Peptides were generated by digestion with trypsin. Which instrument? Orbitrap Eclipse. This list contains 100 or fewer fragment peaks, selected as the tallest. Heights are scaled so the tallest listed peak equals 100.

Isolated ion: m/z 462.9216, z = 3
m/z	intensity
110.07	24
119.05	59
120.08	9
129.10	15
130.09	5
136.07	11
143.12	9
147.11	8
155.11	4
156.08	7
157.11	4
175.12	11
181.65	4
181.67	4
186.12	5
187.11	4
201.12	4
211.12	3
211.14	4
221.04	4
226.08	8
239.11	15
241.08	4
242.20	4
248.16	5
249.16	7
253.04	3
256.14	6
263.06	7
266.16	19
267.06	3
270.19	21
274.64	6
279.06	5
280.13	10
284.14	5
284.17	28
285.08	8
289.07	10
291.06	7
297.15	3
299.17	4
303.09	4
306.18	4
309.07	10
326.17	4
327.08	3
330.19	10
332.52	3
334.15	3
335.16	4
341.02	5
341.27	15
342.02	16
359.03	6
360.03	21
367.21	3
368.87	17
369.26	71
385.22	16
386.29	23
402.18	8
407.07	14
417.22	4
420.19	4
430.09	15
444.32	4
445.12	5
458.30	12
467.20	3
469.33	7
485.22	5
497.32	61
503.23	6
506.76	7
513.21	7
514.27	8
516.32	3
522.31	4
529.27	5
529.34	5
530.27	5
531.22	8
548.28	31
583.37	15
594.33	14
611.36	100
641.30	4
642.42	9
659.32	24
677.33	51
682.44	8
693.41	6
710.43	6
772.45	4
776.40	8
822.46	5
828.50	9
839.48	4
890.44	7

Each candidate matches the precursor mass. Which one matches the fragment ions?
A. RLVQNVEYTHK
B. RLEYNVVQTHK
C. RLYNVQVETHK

Result: A, RLVQNVEYTHK.

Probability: 99%
Peak labels: 110.07 (immonium H), 129.10 (y1-H2O), 130.09 (y1-NH3), 136.07 (immonium Y), 147.11 (y1), 211.12 (internal-TH-CO), 239.11 (internal-TH), 242.20 (a2), 249.16 (b4++), 266.16 (y2-H2O), 270.19 (b2), 274.64 (y4++), 284.17 (y2), 306.18 (b5++), 341.27 (a3), 367.21 (y3-H2O), 369.26 (b3), 385.22 (y3), 402.18 (internal-YTH), 469.33 (a4), 497.32 (b4), 530.27 (y4-H2O), 531.22 (internal-EYTH), 548.28 (y4), 583.37 (a5), 594.33 (b5-NH3), 611.36 (b5), 659.32 (y5-H2O), 677.33 (y5), 682.44 (a6), 693.41 (b6-NH3), 710.43 (b6), 776.40 (y6), 822.46 (b7-NH3), 839.48 (b7), 890.44 (y7)